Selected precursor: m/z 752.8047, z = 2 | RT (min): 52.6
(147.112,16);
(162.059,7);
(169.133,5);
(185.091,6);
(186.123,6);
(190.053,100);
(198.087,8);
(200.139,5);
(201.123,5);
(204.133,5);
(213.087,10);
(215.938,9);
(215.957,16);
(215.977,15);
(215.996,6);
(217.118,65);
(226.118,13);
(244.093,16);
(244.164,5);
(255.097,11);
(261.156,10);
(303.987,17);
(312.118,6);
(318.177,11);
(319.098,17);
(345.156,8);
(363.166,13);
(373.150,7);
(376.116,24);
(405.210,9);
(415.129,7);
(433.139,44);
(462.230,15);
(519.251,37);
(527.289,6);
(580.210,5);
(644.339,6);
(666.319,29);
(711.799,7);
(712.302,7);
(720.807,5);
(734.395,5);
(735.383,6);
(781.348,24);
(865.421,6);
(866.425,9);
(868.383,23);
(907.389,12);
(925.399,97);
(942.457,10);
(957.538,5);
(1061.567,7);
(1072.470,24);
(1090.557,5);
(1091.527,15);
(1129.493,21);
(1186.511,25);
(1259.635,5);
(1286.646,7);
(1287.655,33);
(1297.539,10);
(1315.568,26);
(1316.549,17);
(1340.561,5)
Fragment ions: y1 at 147.112, y2 at 204.133, y3 at 261.156, y4 at 318.177, y5 at 405.210, y6 at 462.230, y7 at 519.251, y8 at 666.319, y9 at 781.348, y10 at 868.383, y11 at 925.399, y12 at 1072.470, y13 at 1129.493, y14 at 1186.511, y15 at 1315.568, b1 at 190.053, b2 at 319.098, b3 at 376.116, b4 at 433.139, b5 at 580.210, y2-18 at 186.123, y11-18 at 907.389, y15-18 at 1297.539, b2-64 at 255.097, b3-64 at 312.118, b4-18 at 415.129, a1 at 162.059, prec-64^2 at 720.807, internal-EGG at 244.093
Shortlist:
1. [+42.0106]-M[+15.9949]EGGFGSDFGGSGGGK | 0.99
Modifications: acetylation on the N-terminus and oxidation on M1; Monoisotopic mass: 1503.5936 Da; Error: +0.8 ppm; Intensity explained: 63%; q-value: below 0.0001; Protein: Mitochondrial import inner membrane translocase subunit (TIMM13, A1A4M0); Location: 1-16; Taxon: Bos taurus; Precursor neutral mass: 1503.595 Da

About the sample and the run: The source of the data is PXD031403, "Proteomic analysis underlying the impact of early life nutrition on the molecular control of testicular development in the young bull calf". Origin (species): Bos taurus. Experimental condition: material: testes parenchyma. Proteolysis: trypsin. Note that the data were acquired on Q Exactive with HCD fragmentation.